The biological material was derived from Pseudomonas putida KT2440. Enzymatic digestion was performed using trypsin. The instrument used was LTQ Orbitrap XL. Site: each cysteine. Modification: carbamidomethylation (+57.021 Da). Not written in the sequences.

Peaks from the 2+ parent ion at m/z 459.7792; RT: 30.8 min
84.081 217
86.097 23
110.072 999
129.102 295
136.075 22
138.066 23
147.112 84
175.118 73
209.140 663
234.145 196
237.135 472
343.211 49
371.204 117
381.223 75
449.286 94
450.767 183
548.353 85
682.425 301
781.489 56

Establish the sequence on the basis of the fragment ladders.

The precursor is at m/z 459.7792, its charge is 2+, and its neutral mass is 917.544 Da.

y-ion ladder, read starting at the C-terminus, from H2O plus a proton (19.018):
y1 147.112: +128.094 = K
y2 234.145: +87.033 = S
y3 371.204: +137.059 = H
y(n) 682.425: +311.221 = a stretch of undetermined residues
y(n) 781.489: +99.064 = V
Final y -> MH+: 137.06 = H

Take a proton (1.007) as the start and read the b series from the N-terminus:
b2 237.135: +236.128 = a gap consistent with H + V
b4 449.286: +212.151 = a gap consistent with L/I + V
b5 548.353: +99.067 = V
From the end of the b ladder to the whole peptide (MH+, less water): 352.19 = a stretch of undetermined residues

Combined: HV<gap 212.151>VHSK. These steps give only the mass of each gap.

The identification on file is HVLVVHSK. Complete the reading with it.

212.151: LV, 212.152 by calculation
Peptide mass: 917.545 Da (calculated).

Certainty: secure, 99%
Annotated peaks:
84.081 → imm. K-NH3
86.097 → imm. L/I
110.072 → imm. H
129.102 → y1-H2O
147.112 → y1
209.140 → a2
234.145 → y2
237.135 → b2
343.211 → b6++
371.204 → y3
449.286 → b4
450.767 → precursor-H2O++
548.353 → b5
682.425 → y6
781.489 → y7